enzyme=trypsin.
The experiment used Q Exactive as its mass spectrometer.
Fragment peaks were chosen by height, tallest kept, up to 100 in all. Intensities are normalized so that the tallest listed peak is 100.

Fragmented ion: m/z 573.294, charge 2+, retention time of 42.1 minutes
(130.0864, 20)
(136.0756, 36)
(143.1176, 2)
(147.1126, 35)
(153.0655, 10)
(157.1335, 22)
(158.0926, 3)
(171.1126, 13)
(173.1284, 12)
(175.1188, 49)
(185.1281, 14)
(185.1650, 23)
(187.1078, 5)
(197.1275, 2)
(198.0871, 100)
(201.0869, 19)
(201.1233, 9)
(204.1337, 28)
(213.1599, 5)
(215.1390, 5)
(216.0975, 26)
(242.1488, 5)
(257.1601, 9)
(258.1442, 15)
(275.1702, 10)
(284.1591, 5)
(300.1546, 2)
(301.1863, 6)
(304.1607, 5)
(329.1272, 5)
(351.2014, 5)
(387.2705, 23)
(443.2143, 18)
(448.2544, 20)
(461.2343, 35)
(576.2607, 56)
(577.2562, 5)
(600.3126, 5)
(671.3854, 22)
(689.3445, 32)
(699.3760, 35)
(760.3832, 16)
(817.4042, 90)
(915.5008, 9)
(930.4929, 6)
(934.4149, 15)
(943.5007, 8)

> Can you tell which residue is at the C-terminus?
K, that is, lysine.

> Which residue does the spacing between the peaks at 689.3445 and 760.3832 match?
The spacing comes out at 71.0387. That corresponds to alanine (A), residue mass 71.0371.

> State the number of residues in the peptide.
The peptide is 12 residues long.

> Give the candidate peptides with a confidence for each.
GSALGALN(deam)GEQK, 99%

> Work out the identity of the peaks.
mz,ion
147.1126,y1
275.1702,y2
461.2343,y4
576.2607,y5
689.3445,y6
760.3832,y7
817.4042,y8
930.4929,y9
216.0975,b3
130.0864,y1-NH3
257.1601,y2-H2O
258.1442,y2-NH3
198.0871,b3-H2O
143.1176,int LG-CO
157.1335,int AL-CO
171.1126,int LG
185.1281,int AL
242.1488,int ALG
300.1546,int ALN(deam)

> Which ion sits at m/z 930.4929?
It is y9 at m/z 930.4929: the last 9 residues (LGALNGEQK), charge 1+.

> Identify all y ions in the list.
y1, y2, y4, y5, y6, y7, y8 and y9.

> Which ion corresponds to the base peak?
Peak m/z 198.0871 -> b3-H2O: the first 3 residues (GSA), charge 1+ after loss of water.